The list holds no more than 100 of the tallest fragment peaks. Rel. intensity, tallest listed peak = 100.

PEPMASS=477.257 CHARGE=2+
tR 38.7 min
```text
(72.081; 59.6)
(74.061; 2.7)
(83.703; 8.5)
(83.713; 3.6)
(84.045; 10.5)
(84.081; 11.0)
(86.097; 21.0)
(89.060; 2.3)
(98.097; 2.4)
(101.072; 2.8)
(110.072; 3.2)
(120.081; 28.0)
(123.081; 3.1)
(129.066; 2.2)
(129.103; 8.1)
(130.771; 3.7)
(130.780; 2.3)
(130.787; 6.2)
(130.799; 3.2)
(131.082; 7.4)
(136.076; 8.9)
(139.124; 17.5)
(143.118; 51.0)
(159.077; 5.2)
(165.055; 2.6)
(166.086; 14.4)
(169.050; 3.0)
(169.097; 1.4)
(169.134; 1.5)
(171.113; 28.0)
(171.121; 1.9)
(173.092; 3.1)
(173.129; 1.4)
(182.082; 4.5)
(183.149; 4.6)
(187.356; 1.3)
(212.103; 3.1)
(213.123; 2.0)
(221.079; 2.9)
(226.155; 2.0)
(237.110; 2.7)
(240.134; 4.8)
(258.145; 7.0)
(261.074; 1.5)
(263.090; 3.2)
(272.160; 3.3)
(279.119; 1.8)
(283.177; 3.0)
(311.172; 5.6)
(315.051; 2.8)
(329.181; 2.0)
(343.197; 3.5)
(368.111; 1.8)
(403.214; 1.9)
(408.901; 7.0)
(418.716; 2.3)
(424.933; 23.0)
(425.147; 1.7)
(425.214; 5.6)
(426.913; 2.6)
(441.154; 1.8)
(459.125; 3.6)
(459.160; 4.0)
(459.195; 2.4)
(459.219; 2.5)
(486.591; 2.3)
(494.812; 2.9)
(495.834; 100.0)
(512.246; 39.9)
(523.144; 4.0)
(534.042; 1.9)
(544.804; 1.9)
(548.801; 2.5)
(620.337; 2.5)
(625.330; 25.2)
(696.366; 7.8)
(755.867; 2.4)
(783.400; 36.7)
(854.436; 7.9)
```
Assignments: 72.081 = imm V | 86.097 = imm L/I | 131.082 = internal-AS-CO | 136.076 = imm Y | 143.118 = a2 | 159.077 = internal-AS | 171.113 = b2 | 182.082 = y1 | 240.134 = b3-H2O | 258.145 = b3 | 272.160 = internal-SAL | 311.172 = b4-H2O | 329.181 = b4 | 343.197 = internal-ASAL | 418.716 = y8-H2O²⁺ | 425.214 = y3 | 512.246 = y4 | 625.330 = y5 | 696.366 = y6 | 783.400 = y7 | 854.436 = y8
Candidate peptides:
1. VASALSSRY | 99%
Elemental formula: C41H68N12O14 | Theoretical neutral mass: 952.4978 Da | Share of listed intensity explained: 49% | Cleavages seen: 7 of 8 | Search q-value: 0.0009

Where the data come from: Sample: Homo sapiens. Experimental condition: material: leukemic blasts; clinical group: acute myeloid leukemia; extract: MHC class I peptides. Undigested sample; no protease applied. Analysis was carried out on Q Exactive HF.